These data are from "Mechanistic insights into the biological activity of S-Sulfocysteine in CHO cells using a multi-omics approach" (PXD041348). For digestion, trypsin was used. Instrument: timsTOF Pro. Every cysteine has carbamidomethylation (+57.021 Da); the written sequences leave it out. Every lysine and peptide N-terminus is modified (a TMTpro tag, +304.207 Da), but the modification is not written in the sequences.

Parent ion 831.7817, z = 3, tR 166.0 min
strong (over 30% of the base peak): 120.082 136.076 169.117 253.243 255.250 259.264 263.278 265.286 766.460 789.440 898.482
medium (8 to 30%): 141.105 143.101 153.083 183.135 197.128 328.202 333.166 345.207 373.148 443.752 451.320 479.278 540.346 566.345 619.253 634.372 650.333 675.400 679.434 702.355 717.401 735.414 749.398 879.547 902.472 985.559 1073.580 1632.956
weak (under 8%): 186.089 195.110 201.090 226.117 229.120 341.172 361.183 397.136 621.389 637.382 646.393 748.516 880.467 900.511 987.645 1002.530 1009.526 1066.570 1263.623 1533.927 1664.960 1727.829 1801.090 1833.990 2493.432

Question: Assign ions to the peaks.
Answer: 451.320 y1 +K | 566.345 y2 +D | 679.434 y3 +I | 766.460 y4 +S | 879.547 y5 +I | 634.372 b3 +TDI | 735.414 b4 +T | 898.482 b5 +Y | 1066.570 b7 +PA | 789.440 y12-H2O++ | 717.401 b4-H2O | 880.467 b5-H2O | 226.117 int(PAG) | 120.082 immonium F | 136.076 immonium Y

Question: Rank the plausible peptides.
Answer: TDITYPAGFMNVISIDK
Confidence in the match: strong, 90%
Not ruled out: none